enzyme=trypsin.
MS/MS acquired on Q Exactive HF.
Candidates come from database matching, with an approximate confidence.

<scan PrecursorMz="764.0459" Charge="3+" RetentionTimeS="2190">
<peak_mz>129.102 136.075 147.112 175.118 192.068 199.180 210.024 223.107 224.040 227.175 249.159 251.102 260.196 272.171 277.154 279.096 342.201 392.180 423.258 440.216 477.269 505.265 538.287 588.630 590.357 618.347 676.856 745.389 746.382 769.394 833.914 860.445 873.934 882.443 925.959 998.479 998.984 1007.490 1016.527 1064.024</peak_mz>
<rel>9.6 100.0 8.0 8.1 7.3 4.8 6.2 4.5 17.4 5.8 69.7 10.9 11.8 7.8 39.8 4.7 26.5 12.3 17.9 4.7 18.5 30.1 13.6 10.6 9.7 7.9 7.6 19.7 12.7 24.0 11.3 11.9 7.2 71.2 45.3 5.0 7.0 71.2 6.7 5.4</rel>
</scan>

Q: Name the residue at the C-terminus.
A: The residue is arginine (R).

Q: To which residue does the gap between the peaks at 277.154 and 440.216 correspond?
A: The separation is 163.062, consistent with tyrosine (Y) at residue mass 163.063.

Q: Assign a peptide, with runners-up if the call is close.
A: YLYSPEGQTIAAQNYYRPR (prob. 0.99)

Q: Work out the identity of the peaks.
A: 136.075 imm(Y); 175.118 y1; 223.107 internal-YS-CO; 249.159 a2; 251.102 internal-YS; 272.171 y2; 277.154 b2; 440.216 b3; 676.856 y11++; 769.394 y13++; 833.914 y14++; 873.934 y15-NH3++; 882.443 y15++; 925.959 y16++; 998.479 y17-H2O++; 998.984 y17-NH3++; 1007.490 y17++; 1064.024 y18++

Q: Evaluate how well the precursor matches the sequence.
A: Compared with the calculated m/z (764.0466), the error amounts to -0.9 ppm.

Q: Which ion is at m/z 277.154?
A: That peak, m/z 277.154, is b2: the first 2 residues (YL), charge 1+.